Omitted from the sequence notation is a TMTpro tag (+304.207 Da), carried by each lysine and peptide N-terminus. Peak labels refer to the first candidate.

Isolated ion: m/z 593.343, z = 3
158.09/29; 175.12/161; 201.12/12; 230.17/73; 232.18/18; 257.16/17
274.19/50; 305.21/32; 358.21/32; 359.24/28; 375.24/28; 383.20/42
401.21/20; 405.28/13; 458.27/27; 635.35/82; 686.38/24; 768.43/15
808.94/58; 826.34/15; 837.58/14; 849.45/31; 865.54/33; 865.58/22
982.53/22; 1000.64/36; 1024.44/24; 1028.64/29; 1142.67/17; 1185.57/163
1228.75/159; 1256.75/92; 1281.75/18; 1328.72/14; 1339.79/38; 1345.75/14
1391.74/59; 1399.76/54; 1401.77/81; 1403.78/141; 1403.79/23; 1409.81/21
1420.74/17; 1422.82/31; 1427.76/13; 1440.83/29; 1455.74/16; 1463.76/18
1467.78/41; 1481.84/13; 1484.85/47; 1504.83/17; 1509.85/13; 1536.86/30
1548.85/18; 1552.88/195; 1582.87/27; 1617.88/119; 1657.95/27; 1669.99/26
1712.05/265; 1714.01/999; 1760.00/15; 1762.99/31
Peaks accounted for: y1 175.12, y2 274.19, y3 375.24, y5 635.35, y8 1345.75, b2 865.58, b3 1028.64, b5 1256.75, b6 1403.79, b7 1504.83, y1-NH3 158.09, y2-NH3 257.16, y3-NH3 358.21, y4-CH4SO 458.27, y6-CH4SO 686.38, y7-CH4SO 849.45, y8-CH4SO 1281.75, y8-NH3 1328.72, b6-CH4SO 1339.79, b7-CH4SO 1440.83, a1 405.28, a2 837.58, a3 1000.64, a5 1228.75, cleaved tag 305.21
Interpretation: QKYDIM[Oxidation]TVR (prob. 99%)
Modified residues: oxidation on M6
Chemical formula: C66[13C]14H134N16[15N]4O22S
Calculated monoisotopic mass: 1777.0053 Da
Bond coverage: 8 of 8
Precursor neutral mass: 1777.007 Da
Order not fixed by the main ion series: none

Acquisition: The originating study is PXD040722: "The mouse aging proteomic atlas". Sample from Mus musculus. The sample: strain: C57BL/6J; genotype: wild type; mixed in run: ages 6, 15, 24 and 30 months. The peptides come from proteins digested with trypsin. Data were collected on Orbitrap Fusion Lumos.